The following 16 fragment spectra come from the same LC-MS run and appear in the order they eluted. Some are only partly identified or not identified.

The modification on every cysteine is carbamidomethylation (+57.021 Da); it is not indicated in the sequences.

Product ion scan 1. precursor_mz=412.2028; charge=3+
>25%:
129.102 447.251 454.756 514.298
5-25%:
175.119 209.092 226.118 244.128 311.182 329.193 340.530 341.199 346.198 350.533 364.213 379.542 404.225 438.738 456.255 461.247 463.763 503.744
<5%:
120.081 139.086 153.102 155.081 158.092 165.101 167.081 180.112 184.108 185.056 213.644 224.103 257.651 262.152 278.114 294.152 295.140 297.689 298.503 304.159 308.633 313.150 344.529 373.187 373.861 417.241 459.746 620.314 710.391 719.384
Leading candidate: DKS[Phospho]PGRPLER
Estimated confidence: high
Fragment matches: int(PG) 155.08, y1-NH3 158.09, y1 175.12, b2-H2O 226.12, b2 244.13, y4^2 257.65, y2 304.16, int(PGR) 311.18, b3-H3PO4 313.15, y6^2 364.21, y9^3 373.86, p-H3PO4^3 379.54, y7-NH3^2 404.23, y3 417.24, y8-H3PO4^2 447.25, y4 514.30, y6-NH3 710.39

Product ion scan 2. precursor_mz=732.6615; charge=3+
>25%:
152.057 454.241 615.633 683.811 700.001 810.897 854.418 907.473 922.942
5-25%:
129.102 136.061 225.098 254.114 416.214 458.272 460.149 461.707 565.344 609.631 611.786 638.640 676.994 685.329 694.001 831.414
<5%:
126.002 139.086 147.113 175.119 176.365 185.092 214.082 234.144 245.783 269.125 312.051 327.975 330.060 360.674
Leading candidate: S[Phospho]PSHSSSNRPFTPPTSTGGSK
Estimated confidence: medium
Runners-up: SPS[Phospho]HSSSNRPFTPPTSTGGSK [very low]
Localization is not certain.
Fragment matches under the best match: y1-H2O 129.10, y1 147.11, int(PS) 185.09, int(SH) 225.10, y2 234.14, b3-H3PO4 254.11, y9^2 416.21, b9-H3PO4^2 461.71, y18^3 615.63, y20^3 676.99, p-H3PO4^3 700.00, y16^2 810.90, y9 831.41, y17^2 854.42, y18^2 922.94

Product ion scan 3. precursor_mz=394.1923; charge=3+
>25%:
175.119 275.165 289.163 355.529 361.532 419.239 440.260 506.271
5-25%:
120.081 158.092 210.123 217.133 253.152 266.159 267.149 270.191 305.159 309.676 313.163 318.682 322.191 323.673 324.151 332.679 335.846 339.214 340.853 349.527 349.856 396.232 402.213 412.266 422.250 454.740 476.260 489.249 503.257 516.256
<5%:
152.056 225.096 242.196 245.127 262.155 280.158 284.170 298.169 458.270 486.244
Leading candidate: RLS[Phospho]THSPFR
Estimated confidence: medium
Runners-up: RLST[Phospho]HSPFR [very low]
Localization is not certain.
Fragment matches under the best match: imm(F) 120.08, y1-NH3 158.09, y1 175.12, y3^2 210.12, int(HS) 225.10, a2 242.20, y4-NH3^2 245.13, b2 270.19, b5-H3PO4^2 289.16, y2-NH3 305.16, y5-H2O^2 313.16, y2 322.19, b6-H3PO4^2 332.68, b3-H3PO4 339.21, p-H3PO4^3 361.53, y3-NH3 402.21, y3 419.24, b4-H3PO4 440.26, b8-H3PO4^2 454.74, y4-NH3 489.25, y4 506.27

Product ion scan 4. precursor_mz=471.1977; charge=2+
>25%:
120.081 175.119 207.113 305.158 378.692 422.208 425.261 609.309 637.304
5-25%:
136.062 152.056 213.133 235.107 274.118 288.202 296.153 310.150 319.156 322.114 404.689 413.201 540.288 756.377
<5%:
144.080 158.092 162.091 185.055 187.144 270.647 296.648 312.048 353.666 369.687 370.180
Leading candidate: SFS[Phospho]DHIR
Estimated confidence: high
Fragment matches: imm(F) 120.08, y1-NH3 158.09, y1 175.12, a2 207.11, b2 235.11, y4^2 270.65, y2 288.20, y5-H3PO4^2 305.16, y6-H3PO4^2 378.69, p-H3PO4^2 422.21, y3 425.26, y4 540.29, y5-H3PO4 609.31, y6-H3PO4 756.38

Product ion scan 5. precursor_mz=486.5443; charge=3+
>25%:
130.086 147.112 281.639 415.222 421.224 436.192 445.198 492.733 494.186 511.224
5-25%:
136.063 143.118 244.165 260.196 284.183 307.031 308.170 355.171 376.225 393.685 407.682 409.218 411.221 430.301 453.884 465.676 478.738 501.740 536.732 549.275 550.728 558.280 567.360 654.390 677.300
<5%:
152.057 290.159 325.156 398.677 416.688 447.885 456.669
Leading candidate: S[Phospho]RESS[Phospho]PSHGLLK
Estimated confidence: medium
Runners-up: S[Phospho]RES[Phospho]SPSHGLLK [very low]; SRES[Phospho]S[Phospho]PSHGLLK [very low]
Localization is not certain.
Fragment matches under the best match: y1-NH3 130.09, y1 147.11, y2 260.20, y5^2 284.18, int(HGL) 308.17, b3-H3PO4 355.17, y7^2 376.23, y4 430.30, p-H3PO4^3 453.88, b8-H3PO4^2 465.68, b9-H3PO4^2 494.19, b10-H3PO4^2 550.73, y5 567.36, y6 654.39

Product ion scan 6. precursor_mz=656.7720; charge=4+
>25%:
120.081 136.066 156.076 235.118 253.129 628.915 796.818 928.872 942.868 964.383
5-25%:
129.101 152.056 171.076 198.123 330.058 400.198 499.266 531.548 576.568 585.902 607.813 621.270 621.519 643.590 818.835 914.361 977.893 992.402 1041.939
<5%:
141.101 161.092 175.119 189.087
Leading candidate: TS[Phospho]VSRPCSCTHEHDYEVVFPH
Estimated confidence: low
Runners-up: T[Phospho]SVSRPCSCTHEHDYEVVFPH [very low]; TSVS[Phospho]RPCSCTHEHDYEVVFPH [very low]; TSVSRPCS[Phospho]CTHEHDYEVVFPH [very low]
Localization is not certain.
Fragment matches under the best match: imm(F) 120.08, y1 156.08, b2-H3PO4 171.08, y2-H2O 235.12, y2 253.13, y3 400.20, y4 499.27, b14-H3PO4^2 818.84

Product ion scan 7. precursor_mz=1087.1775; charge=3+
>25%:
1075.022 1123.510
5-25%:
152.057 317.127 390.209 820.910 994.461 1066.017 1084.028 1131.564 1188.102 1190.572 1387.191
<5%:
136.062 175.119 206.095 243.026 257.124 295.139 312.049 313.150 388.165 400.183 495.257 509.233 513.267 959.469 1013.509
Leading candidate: MGQAPSQSLLPPAQDQPRS[Phospho]PVPSAFSDQSR
Estimated confidence: fairly high
Fragment matches: y1 175.12, int(GQA) 257.12, int(PSQ-H2O) 295.14, int(PSQ) 313.15, b3 317.13, b4 388.17, y3 390.21, int(PSQS) 400.18, int(PPAQD) 509.23, int(PSQSL) 513.27, y15-H3PO4^2 820.91, y9 994.46, b10 1013.51, y20-H3PO4^2 1075.02, y21-H3PO4^2 1131.56, y22-H3PO4^2 1188.10, y11 1190.57

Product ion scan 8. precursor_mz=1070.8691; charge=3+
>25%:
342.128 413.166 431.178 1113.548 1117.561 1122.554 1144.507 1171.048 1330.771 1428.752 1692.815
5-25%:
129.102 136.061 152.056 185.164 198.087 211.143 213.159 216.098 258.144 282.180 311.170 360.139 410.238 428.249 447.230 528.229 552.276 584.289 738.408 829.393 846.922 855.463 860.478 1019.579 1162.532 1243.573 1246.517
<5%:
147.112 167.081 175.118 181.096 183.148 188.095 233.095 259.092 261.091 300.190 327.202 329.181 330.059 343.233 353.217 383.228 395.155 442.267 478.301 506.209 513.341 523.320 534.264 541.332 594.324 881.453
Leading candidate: LVNTLNTIPSLGQS[Phospho]PGPVVVSNNSSAHGSQR
Estimated confidence: medium
Runners-up: LVNTLNTIPS[Phospho]LGQSPGPVVVSNNSSAHGSQR [very low]
Localization is not certain.
Fragment matches under the best match: y1 175.12, a2 185.16, b2 213.16, int(SLG) 258.14, int(NTL-H2O) 311.17, b3 327.20, int(NTL) 329.18, int(GPVV) 353.22, b4-H2O 410.24, b4 428.25, int(LNTI) 442.27, y4 447.23, a5 513.34, b5-H2O 523.32, b5 541.33, y5 584.29, b7-H2O 738.41, y8 829.39, y17^2 846.92, y23-H3PO4^2 1122.55, y11 1144.51, y23-H2O^2 1162.53, y12 1243.57

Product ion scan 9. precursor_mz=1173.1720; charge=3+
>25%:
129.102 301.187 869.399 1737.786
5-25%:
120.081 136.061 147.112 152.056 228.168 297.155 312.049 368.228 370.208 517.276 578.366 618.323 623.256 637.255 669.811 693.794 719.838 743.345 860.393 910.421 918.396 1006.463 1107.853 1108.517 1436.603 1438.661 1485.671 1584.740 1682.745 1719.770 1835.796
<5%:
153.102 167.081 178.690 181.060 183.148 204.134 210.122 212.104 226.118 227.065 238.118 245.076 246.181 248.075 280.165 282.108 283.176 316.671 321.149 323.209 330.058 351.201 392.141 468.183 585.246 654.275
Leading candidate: VKAS[Phospho]PITNDGEDEFVPSDGLDKDEYTFS[Phospho]PGK
Estimated confidence: fairly high
Fragment matches: imm(F) 120.08, y1-H2O 129.10, y1 147.11, y2 204.13, int(ED-H2O) 227.07, b2 228.17, int(ED) 245.08, y3-H2O 283.18, y3 301.19, b4-H3PO4 368.23, y4-H3PO4 370.21, y4 468.18, y5-H3PO4 517.28, b6-H3PO4 578.37, y6-H3PO4 618.32, b12^2 654.28, b13-H3PO4^2 669.81, y13-H3PO4^2 719.84, b14-H3PO4^2 743.35, y16-H3PO4^2 869.40, y8-H3PO4 910.42, y16^2 918.40, b9 1006.46, b13 1436.60, y13-H3PO4 1438.66, b14-H3PO4 1485.67, b15-H3PO4 1584.74, b15 1682.75, y16-H3PO4 1737.79, y16 1835.80

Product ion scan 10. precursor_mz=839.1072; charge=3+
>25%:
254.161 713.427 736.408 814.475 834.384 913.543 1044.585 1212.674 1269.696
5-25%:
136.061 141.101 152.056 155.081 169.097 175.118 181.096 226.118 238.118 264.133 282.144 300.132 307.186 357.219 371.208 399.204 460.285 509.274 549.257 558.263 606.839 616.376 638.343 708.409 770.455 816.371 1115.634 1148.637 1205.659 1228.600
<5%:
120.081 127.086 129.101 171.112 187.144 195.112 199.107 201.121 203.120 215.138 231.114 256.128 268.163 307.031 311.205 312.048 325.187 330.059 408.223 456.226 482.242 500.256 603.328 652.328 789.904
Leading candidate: RPAS[Phospho]TAGLPTTLGPAMVTPGVATIR
Estimated confidence: medium
Runners-up: RPAST[Phospho]AGLPTTLGPAMVTPGVATIR [very low]
Localization is not certain.
Fragment matches under the best match: int(GP-CO) 127.09, int(PA-CO) 141.10, int(GP) 155.08, int(PA) 169.10, int(GL) 171.11, y1 175.12, int(PT-H2O) 181.10, int(TL-CO) 187.14, int(PT) 199.11, int(VT) 201.12, int(MV-CO) 203.12, int(TL) 215.14, int(GPA) 226.12, int(MV) 231.11, int(TPG-H2O) 238.12, b2 254.16, int(TPG) 256.13, int(GLP) 268.16, b3-H2O 307.19, int(PGVA) 325.19, y7^2 357.22, int(PAMV) 399.20, y4 460.29, b11-H2O^2 558.26, b13-H3PO4^2 603.33, y12^2 606.84, y6 616.38, b13^2 652.33, y7 713.43, b8-H3PO4 736.41, y8 814.48, b8-H2O 816.37, b8 834.38, y9 913.54, y10 1044.59, b12-H3PO4 1148.64, b13-H3PO4 1205.66, y12 1212.67, b12-H2O 1228.60, y13 1269.70

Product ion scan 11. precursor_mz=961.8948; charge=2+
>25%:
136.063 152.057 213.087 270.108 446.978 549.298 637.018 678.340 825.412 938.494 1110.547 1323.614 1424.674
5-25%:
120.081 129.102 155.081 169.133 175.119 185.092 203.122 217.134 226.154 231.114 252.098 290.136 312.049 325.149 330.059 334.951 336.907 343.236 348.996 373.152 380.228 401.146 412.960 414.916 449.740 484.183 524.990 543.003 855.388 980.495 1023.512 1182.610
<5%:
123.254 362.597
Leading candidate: DPGMTGS[Phospho]SGDIFESSSLR
Estimated confidence: low
Runners-up: DPGMTGSS[Phospho]GDIFESSSLR [low]
Localization is not certain.
Fragment matches under the best match: imm(F) 120.08, int(PG) 155.08, y1 175.12, a2 185.09, b2 213.09, b3-H2O 252.10, b3 270.11, a4 373.15, b4 401.15, b5-H2O 484.18, y5 549.30, y6 678.34, y7 825.41, y17-H3PO4^2 855.39, y8 938.49, y10 1110.55, y13-H3PO4 1323.61, y14-H3PO4 1424.67

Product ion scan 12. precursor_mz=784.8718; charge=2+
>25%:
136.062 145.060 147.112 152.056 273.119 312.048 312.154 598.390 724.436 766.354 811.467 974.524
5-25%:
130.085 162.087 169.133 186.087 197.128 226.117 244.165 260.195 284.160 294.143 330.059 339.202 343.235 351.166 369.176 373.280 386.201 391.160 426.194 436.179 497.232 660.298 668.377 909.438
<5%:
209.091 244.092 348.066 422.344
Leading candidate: [Gln->pyro-Glu]-QISGQYSGS[Phospho]PQLLK
Estimated confidence: high
Fragment matches: y1-NH3 130.09, int(SG) 145.06, y1 147.11, int(GQ) 186.09, a2 197.13, int(PQ) 226.12, y2 260.20, int(SGQ) 273.12, a3 284.16, b3-H2O 294.14, b3 312.15, int(PQL) 339.20, b4-H2O 351.17, b4 369.18, y3 373.28, int(ISGQ) 386.20, int(SGQY) 436.18, b5 497.23, y5 598.39, b6 660.30, y7-H3PO4 724.44, y8-H3PO4 811.47, y8 909.44, y9-H3PO4 974.52

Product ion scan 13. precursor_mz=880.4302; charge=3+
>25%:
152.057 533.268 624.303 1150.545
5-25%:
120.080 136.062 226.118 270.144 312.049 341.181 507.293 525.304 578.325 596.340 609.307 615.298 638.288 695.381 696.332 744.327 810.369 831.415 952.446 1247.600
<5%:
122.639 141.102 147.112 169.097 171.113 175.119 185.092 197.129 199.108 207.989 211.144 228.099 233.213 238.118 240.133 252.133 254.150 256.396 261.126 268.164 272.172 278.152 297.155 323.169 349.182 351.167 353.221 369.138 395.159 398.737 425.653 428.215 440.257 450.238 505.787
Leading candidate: TPAALAALSLTGS[Phospho]GTPPTAANYPSSSR
Estimated confidence: very low
Runners-up: TPAALAALSLTGSGT[Phospho]PPTAANYPSSSR [very low]; TPAALAALS[Phospho]LTGSGTPPTAANYPSSSR [very low]; TPAALAALSLT[Phospho]GSGTPPTAANYPSSSR [very low]
Localization is not certain.
Fragment matches under the best match: int(PA-CO) 141.10, int(PA) 169.10, a2 171.11, y1 175.12, int(PS) 185.09, b2 199.11, int(PAA) 240.13, b3-H2O 252.13, b3 270.14, b4-H2O 323.17, b4 341.18, y3 349.18, int(PAAL) 353.22, b6-H2O 507.29, b6 525.30, y5 533.27, b7-H2O 578.33, b7 596.34, y12-H2O^2 615.30, y12^2 624.30, y6 696.33, y7 810.37, y9 952.45, y11 1150.55, y12 1247.60

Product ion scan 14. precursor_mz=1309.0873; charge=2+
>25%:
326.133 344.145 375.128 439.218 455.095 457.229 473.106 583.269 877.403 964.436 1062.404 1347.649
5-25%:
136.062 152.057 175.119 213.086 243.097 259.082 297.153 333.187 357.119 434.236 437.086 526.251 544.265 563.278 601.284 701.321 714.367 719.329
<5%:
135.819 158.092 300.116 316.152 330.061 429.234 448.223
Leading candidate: [Acetyl]-AETLSGLGDSGAAGAAALSSASS[Phospho]ETGTR
Estimated confidence: low
Runners-up: [Acetyl]-AETLSGLGDSGAAGAAALSSAS[Phospho]SETGTR [very low]
Localization is not certain.
Fragment matches under the best match: y1-NH3 158.09, y1 175.12, b2 243.10, a3 316.15, b3-H2O 326.13, y3 333.19, b3 344.15, a4 429.23, y4 434.24, b4-H2O 439.22, b4 457.23, b5-H2O 526.25, b5 544.27, y5 563.28, b6-H2O 583.27, b6 601.28, b7 714.37, y7-H3PO4 719.33, y9-H3PO4 877.40, y10-H3PO4 964.44, y10 1062.40, y15-H3PO4 1347.65

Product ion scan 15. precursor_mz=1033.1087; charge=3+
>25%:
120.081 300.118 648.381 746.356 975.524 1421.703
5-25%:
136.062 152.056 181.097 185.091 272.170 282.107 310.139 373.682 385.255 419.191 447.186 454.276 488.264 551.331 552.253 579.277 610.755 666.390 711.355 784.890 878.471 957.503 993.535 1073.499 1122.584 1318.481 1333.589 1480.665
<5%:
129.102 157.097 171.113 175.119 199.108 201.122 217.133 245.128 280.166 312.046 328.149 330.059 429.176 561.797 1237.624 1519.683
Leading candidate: KTSFDQDS[Phospho]DVDIFPSDFPTEPPS[Phospho]LPR
Estimated confidence: fairly high
Fragment matches: imm(F) 120.08, int(PS-CO) 157.10, int(PT-CO) 171.11, y1 175.12, int(PT-H2O) 181.10, int(PS) 185.09, int(PT) 199.11, int(FP-CO) 217.13, int(FP) 245.13, y2 272.17, int(PSD-H2O) 282.11, int(PSD) 300.12, int(PTE-H2O) 310.14, int(PTE) 328.15, y6^2 373.68, y3 385.26, int(FPSD) 447.19, y4-H3PO4 454.28, y9-H3PO4^2 488.26, y5-H3PO4 551.33, y4 552.25, y10-H3PO4^2 561.80, b5 579.28, b11-H3PO4^2 610.76, y6-H3PO4 648.38, y13-H3PO4^2 711.36, y6 746.36, y14-H3PO4^2 784.89, y8-H3PO4 878.47, y9-H3PO4 975.52, y9 1073.50, y10-H3PO4 1122.58, y11-H3PO4 1237.62, b11 1318.48, b12-H3PO4 1333.59, y13-H3PO4 1421.70, b13-H3PO4 1480.67, y13 1519.68

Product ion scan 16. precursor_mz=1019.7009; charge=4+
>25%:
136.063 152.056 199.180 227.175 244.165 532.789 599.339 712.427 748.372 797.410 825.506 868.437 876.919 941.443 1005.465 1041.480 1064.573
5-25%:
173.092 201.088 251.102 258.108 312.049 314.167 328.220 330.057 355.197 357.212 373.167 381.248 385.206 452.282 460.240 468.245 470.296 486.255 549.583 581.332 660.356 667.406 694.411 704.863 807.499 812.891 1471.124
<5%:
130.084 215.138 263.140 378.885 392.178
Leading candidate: LLTAAELLLDYDT[Phospho]GS[Phospho]EEAEEGAESSQEPVAHTVSEPK
Estimated confidence: low
Runners-up: LLTAAELLLDY[Phospho]DTGS[Phospho]EEAEEGAESSQEPVAHTVSEPK [low]; LLTAAELLLDY[Phospho]DT[Phospho]GSEEAEEGAESSQEPVAHTVSEPK [very low]
Localization is not certain.
Fragment matches under the best match: y1-NH3 130.08, int(TA) 173.09, a2 199.18, int(AE) 201.09, int(LT) 215.14, b2 227.18, y2 244.17, int(QE) 258.11, b3 328.22, y3-H2O 355.20, int(LTAA) 357.21, b4-H2O 381.25, int(AAEL) 385.21, int(LDY) 392.18, b5-H2O 452.28, y4 460.24, b5 470.30, y10^2 532.79, b6-H2O 581.33, b6 599.34, y6 660.36, b7-H2O 694.41, y13^2 704.86, b7 712.43, y14^2 748.37, y7 797.41, b8-H2O 807.50, y15^2 812.89, b8 825.51, y17^2 876.92, y18^2 941.44, y20^2 1041.48, y10 1064.57

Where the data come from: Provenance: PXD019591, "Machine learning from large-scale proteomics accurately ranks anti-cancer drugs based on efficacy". The analysed material came from Homo sapiens. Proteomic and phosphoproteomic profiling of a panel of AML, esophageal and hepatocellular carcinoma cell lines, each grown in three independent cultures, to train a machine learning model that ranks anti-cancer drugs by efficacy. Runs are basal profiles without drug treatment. Sample details: material: cancer cell line. The protease here was trypsin. What were the spectra measured on? Q Exactive Plus.